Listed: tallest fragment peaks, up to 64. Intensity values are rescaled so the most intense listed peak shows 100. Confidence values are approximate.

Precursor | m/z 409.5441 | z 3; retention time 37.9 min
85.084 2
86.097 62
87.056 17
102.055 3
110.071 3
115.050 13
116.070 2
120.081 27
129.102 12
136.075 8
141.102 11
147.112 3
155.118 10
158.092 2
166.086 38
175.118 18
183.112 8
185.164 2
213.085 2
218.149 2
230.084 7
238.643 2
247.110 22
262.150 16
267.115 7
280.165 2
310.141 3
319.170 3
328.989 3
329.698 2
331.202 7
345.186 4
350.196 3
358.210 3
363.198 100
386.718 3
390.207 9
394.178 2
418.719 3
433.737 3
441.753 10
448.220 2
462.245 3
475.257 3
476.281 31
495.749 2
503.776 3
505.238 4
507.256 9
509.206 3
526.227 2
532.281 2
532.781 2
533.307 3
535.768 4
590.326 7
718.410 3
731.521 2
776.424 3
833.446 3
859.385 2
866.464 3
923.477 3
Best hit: VM[Oxidation]FDK[GG]ITSR (99%)
Formula: C52H87N15O17S
Intensity explained: 54%
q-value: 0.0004
From protein: Ribonucleoside-diphosphate reductase large subunit (Rrm1, P07742)
Protein positions: 13-21
Observed mass: 1225.610 Da
Residues whose order the peaks leave open: V1-M2
Ion assignments:
86.10	Imm-L/I
120.08	Imm-F
158.09	y1-NH3
175.12	y1
183.11	b2-CH4SO
238.64	y4^2
247.11	b2
262.15	y2
345.19	y3-H2O
363.20	y3
394.18	b3
476.28	y4
505.24	int(FDK[GG])
509.21	b4
833.45	y6

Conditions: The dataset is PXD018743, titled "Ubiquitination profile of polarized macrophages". The sample was taken from Mus musculus. Conditions of this sample: material: macrophages; treatment: vehicle (PBS); extract: K-ε-GG ubiquitin remnant peptide enrichment. Proteolytic enzyme: trypsin. The instrument was Q Exactive, and the fragmentation method was HCD.